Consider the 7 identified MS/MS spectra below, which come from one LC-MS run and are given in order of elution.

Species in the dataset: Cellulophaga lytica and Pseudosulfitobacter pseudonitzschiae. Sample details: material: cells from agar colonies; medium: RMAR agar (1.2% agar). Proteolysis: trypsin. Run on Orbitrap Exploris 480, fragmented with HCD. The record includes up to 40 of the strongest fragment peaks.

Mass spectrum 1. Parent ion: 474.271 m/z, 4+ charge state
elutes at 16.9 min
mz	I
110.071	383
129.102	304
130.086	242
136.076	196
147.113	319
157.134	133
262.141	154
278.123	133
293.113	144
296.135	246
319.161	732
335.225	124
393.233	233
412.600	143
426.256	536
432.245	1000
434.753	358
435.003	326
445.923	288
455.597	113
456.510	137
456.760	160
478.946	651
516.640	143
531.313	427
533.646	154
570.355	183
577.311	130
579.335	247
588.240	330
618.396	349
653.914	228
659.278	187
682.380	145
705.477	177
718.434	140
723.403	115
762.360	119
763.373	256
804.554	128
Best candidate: ASHYEAPIRKPLVIGDK
Estimated confidence: 0.99
Mods: none
Calculated monoisotopic mass: 1893.0472 Da
Protein's organism: Cellulophaga lytica
Fragment annotation:
110.071,imm(H)
129.102,y1-18
130.086,y1-17
136.076,imm(Y)
147.113,y1
262.141,y2
278.123,b3-18
293.113,YE internal
296.135,b3
319.161,y3
412.600,y11(3+)
432.245,y4
434.753,y15(4+)
435.003,y15(4+) iso1
456.510,y16(4+)
456.760,y16(4+) iso1
531.313,y5
533.646,y14(3+)
577.311,b10(2+)
579.335,y15(3+)
588.240,b5
618.396,y11(2+)
653.914,y12(2+)
659.278,b6
682.380,b12(2+)
705.477,PIRKPL internal
718.434,y13(2+)
723.403,b13-17(2+)

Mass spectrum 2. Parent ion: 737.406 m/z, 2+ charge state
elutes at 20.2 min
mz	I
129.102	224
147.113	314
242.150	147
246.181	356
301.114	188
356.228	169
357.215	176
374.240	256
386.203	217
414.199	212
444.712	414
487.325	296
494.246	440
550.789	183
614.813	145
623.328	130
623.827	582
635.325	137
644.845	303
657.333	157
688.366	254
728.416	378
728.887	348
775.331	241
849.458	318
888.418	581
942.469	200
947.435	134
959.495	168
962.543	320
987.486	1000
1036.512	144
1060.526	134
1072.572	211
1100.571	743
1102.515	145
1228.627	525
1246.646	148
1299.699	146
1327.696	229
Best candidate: RDGSGTSNLVIQVK
Estimated confidence: 0.90
Mods: none
Calculated monoisotopic mass: 1472.7947 Da
Protein's organism: Cellulophaga lytica
Fragment annotation:
129.102,y1-18
147.113,y1
242.150,IQ internal
246.181,y2
356.228,y3-18
357.215,y3-17
374.240,y3
444.712,b9(2+)
487.325,y4
494.246,b10(2+)
550.789,b11(2+)
614.813,b12(2+)
728.887,precursor-17(2+)
775.331,b8
888.418,b9
959.495,a10
987.486,b10
1072.572,a11
1100.571,b11
1228.627,b12
1299.699,y13-18
1327.696,b13

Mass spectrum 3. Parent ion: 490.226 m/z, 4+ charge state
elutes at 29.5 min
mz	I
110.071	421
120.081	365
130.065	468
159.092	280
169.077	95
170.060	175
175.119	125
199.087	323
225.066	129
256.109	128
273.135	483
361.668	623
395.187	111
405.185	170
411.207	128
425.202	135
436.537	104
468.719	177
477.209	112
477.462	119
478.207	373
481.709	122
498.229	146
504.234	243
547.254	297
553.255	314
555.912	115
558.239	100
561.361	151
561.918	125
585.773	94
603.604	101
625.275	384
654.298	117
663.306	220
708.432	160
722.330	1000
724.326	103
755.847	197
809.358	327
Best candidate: NWFGQHLEHSPFC[+71.0371]ER
Estimated confidence: 0.90
Protein's organism: Cellulophaga lytica
Fragment annotation:
110.071,imm(H)
120.081,imm(F)
159.092,imm(W)
175.119,y1
273.135,a2
361.668,y5(2+)
405.185,y6(2+)
478.207,y3
504.234,y12(3+)
553.255,y13(3+)
585.773,y9-18(2+)
625.275,y4
654.298,y10-18(2+)
663.306,y10(2+)
722.330,y5
755.847,y12(2+)
809.358,y6

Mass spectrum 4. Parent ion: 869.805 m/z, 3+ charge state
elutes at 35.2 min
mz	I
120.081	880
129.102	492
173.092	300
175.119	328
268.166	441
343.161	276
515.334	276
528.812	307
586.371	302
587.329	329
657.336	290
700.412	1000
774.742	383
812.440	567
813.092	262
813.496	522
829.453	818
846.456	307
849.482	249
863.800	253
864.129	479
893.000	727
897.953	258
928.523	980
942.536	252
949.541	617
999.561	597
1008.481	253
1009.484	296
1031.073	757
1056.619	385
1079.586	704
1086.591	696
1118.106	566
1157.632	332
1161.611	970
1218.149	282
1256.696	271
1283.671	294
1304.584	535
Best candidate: ATLSC[+71.0371]YISKELAAEKDLNAGAIVR
Estimated confidence: 0.90
Protein's organism: Cellulophaga lytica
Fragment annotation:
173.092,b2
175.119,y1
268.166,b3-18
343.161,DLN internal
515.334,y5
528.812,y10(2+)
586.371,y6
700.412,y7
774.742,y21(3+)
812.440,y22(3+)
813.496,y8
849.482,y16(2+)
863.800,precursor-18(3+)
864.129,precursor-17(3+)
893.000,y17(2+)
897.953,b16(2+)
928.523,y9
949.541,y18(2+)
1031.073,y19(2+)
1056.619,y10
1118.106,y20(2+)
1161.611,y21(2+)
1218.149,y22(2+)
1256.696,y12
Looks chimeric with: IGMGGAAVSSADTGEFASGIELNAVQR/3 at m/z 870.09, with y5 587.329, b8 657.336, y7 829.453, y8 942.536, y9 999.561, y10 1086.591, y11 1157.632, b15 1304.584

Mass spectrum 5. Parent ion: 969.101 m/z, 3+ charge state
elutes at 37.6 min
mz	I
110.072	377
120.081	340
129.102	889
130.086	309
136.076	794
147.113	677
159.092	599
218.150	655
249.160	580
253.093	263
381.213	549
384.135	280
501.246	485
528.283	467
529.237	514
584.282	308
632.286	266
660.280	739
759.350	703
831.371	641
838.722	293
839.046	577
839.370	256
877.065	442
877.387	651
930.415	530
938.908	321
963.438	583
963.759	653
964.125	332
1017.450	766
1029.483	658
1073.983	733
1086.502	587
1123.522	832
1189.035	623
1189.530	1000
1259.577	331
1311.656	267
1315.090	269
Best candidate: YIDHMVGNVGWNEMNKWC[+71.0371]EFYAK
Estimated confidence: 0.90
Protein's organism: Cellulophaga lytica
Fragment annotation:
110.072,imm(H)
120.081,imm(F)
129.102,y1-18
130.086,y1-17
136.076,imm(Y)
147.113,y1
159.092,imm(W)
218.150,y2
249.160,a2
253.093,DH internal
381.213,y3
384.135,DHM internal
501.246,a4
528.283,y4
529.237,b4
632.286,a5
660.280,b5
759.350,b6
831.371,y6
930.415,b8
938.908,y14(2+)
963.438,precursor-17(3+)
1017.450,y7
1029.483,b9
1073.983,y17(2+)
1086.502,b10
1123.522,y18(2+)
1189.035,y19(2+)
1189.530,y19(2+) iso1
1259.577,y9
1315.090,y21(2+)

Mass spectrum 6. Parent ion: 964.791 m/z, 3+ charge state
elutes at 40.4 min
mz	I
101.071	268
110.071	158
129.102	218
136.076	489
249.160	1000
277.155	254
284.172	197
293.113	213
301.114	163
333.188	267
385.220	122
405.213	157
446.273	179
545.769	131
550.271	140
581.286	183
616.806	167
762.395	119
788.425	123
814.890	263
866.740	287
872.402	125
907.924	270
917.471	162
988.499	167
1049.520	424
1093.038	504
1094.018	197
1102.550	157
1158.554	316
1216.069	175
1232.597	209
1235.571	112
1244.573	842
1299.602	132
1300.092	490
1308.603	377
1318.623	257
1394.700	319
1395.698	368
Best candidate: YIQGDMSGLLADGEGFRYYEELTHK
Estimated confidence: 0.90
Mods: none
Calculated monoisotopic mass: 2891.3436 Da
Protein's organism: Cellulophaga lytica
Fragment annotation:
101.071,imm(Q)
110.071,imm(H)
129.102,y1-18
136.076,imm(Y)
249.160,a2
277.155,b2
284.172,y2
293.113,YE internal
301.114,QGD internal
385.220,y3
405.213,b3
814.890,y13(2+)
872.402,y14(2+)
907.924,y15(2+)
1049.520,y18(2+)
1093.038,y19(2+)
1158.554,y20(2+)
1216.069,y21(2+)
1235.571,y22-18(2+)
1244.573,y22(2+)
1299.602,y23-18(2+)
1300.092,y23-17(2+)
1308.603,y23(2+)
Looks chimeric with: ANHINPDGTLGAALDISENAENEVIASR/3 at m/z 964.48, with y3 333.188, y4 446.273, b5 550.271, y7 788.425, y8 917.471, y10 1102.550, b13 1232.597, y12 1318.623

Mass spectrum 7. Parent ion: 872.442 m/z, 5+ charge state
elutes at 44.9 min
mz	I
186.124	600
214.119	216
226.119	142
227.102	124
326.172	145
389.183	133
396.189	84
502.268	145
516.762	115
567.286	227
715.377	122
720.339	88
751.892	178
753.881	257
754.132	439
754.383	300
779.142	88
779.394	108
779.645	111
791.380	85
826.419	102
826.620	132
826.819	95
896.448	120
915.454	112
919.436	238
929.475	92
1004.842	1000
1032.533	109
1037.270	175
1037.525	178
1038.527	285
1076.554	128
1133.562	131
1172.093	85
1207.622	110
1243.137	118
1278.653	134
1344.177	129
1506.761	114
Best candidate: NVPQYISMAQLTPEVMAAAEESAKEQLKAEGKPEQIWDK
Estimated confidence: 0.90
Mods: none
Calculated monoisotopic mass: 4357.1610 Da
Protein's organism: Cellulophaga lytica
Fragment annotation:
186.124,a2
214.119,b2
226.119,PQ internal
227.102,PE internal
326.172,PEV internal
389.183,PQY internal
502.268,PQYI internal
715.377,b6
720.339,PQYISM internal
896.448,y24(3+)
915.454,y7
929.475,y25(3+)
1004.842,y27(3+)
1038.527,y28(3+)
1172.093,y20(2+)
1207.622,y21(2+)
1243.137,y22(2+)
1278.653,y23(2+)
1344.177,y24(2+)
1506.761,y27(2+)